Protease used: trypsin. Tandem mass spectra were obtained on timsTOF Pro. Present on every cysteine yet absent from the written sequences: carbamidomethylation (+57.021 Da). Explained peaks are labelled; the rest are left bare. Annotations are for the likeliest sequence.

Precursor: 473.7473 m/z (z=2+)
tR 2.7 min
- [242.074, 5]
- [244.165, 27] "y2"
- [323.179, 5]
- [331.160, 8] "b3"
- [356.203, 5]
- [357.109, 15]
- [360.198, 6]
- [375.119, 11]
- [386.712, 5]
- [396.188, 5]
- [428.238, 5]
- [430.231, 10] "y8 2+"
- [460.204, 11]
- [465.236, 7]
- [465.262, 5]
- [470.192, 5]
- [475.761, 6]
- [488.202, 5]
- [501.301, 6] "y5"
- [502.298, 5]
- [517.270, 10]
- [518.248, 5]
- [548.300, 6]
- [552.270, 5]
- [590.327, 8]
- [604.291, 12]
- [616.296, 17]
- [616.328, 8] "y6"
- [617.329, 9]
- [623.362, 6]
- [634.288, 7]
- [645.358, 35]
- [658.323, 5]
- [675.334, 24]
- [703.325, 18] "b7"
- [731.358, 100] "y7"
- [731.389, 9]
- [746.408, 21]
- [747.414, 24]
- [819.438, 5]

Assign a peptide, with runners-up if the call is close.
1. SKDDSGLPK (0.99)

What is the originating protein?
Calcium-transporting ATPase (B3G3X4), residues 766 to 774.